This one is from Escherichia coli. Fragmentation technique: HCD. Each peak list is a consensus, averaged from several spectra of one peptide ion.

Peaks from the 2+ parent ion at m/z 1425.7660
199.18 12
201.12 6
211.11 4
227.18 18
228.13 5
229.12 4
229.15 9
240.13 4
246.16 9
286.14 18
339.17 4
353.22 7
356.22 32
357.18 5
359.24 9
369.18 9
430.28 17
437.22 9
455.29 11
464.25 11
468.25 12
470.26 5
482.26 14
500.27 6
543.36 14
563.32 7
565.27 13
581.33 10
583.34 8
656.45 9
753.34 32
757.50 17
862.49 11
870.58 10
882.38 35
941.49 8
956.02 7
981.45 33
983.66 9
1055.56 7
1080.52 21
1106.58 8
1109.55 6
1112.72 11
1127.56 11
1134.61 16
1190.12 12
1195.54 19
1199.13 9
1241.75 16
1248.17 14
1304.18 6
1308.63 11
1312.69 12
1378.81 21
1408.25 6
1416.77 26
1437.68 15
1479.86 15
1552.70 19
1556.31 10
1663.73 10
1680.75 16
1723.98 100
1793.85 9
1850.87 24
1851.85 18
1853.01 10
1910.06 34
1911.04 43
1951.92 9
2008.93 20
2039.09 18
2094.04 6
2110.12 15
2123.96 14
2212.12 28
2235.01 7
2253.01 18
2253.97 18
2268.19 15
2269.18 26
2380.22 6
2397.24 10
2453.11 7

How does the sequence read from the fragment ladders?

The precursor's neutral mass is 2849.517 Da, given m/z 1425.7660 and charge 2+.

y series read C-terminus first; origin at water plus a proton (19.018):
y2 246.16: +227.14 = perhaps A + R, or L/I + N, or Q + V (order unknown)
y3 359.24: +113.08 = L/I
y4 430.28: +71.04 = A
y5 543.36: +113.08 = L/I
y6 656.45: +113.09 = L/I
y7 757.50: +101.05 = T
y8 870.58: +113.08 = L/I
y9 983.66: +113.08 = L/I
y10 1112.72: +129.06 = E
y11 1241.75: +129.03 = E
y12 1378.81: +137.06 = H
y13 1479.86: +101.05 = T
y15 1723.98: +244.12 = perhaps F + P, or L/I + M (order unknown)
y16 1853.01: +129.03 = E
y? 2039.09: +186.08 = perhaps W, or A + D, or E + G (order unknown)
y? 2110.12: +71.03 = A
y? 2268.19: +158.07 = perhaps A + S, or G + T (order unknown)
MH+ - last y ion: 582.33 = a gap (residues unknown)

The b series goes from the N-terminus, and its starting value is a proton (1.007):
b2 227.18: +226.17 = possibly L/I + L/I
b3 356.22: +129.04 = E
b4 455.29: +99.07 = V
b5 583.34: +128.05 = Q
b? 941.49: +358.15 = a gap (residues unknown)
b? 1127.56: +186.07 = perhaps W, or A + D, or E + G (order unknown)
b? 2094.04: +966.48 = a gap (residues unknown)

Given the precursor mass, the b ion at 941.49 and the y ion at 2039.09 break bonds that are 129.05 apart: E
Given the precursor mass, the b ion at 941.49 and the y ion at 1853.01 break bonds that are 57.03 apart: G

Together the steps give [226.17]EVQ[158.07]AEGE[244.12]THEELLTLLAL[227.14], with each open stretch written as its mass. Each L may be isoleucine.

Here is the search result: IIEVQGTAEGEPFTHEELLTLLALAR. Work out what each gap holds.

II accounts for the 226.17 gap (calc. 226.168).
GT accounts for the 158.07 gap (calc. 158.069).
PF accounts for the 244.12 gap (calc. 244.121).
AR accounts for the 227.14 gap (calc. 227.138).
Calculated mass 2849.517 Da; observed 2849.517 Da.

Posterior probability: 99%
Labelled peaks:
m/z 199.18: a2
m/z 201.12: EV-CO internal
m/z 211.11: EV-H2O internal
m/z 227.18: b2
m/z 228.13: VQ internal
m/z 229.12: EV internal
m/z 246.16: y2
m/z 339.17: EVQ-H2O internal
m/z 356.22: b3
m/z 357.18: EVQ internal
m/z 359.24: y3
m/z 430.28: y4
m/z 455.29: b4
m/z 470.26: IEVQ internal
m/z 543.36: y5
m/z 583.34: b5
m/z 656.45: y6
m/z 757.50: y7
m/z 862.49: y15 2+
m/z 870.58: y8
m/z 941.49: b9
m/z 983.66: y9
m/z 1055.56: y19 2+
m/z 1109.55: b11-H2O
m/z 1112.72: y10
m/z 1127.56: b11
m/z 1134.61: y21 2+
m/z 1190.12: y22-NH3 2+
m/z 1241.75: y11
m/z 1248.17: y23 2+
m/z 1304.18: y24-NH3 2+
m/z 1312.69: y24 2+
m/z 1378.81: y12
m/z 1416.77: prec-H2O 2+
m/z 1479.86: y13
m/z 1723.98: y15
m/z 1853.01: y16
m/z 1910.06: y17
m/z 1911.04: y17 M+1
m/z 2039.09: y18
m/z 2094.04: b19
m/z 2110.12: y19
m/z 2268.19: y21
m/z 2269.18: y21 M+1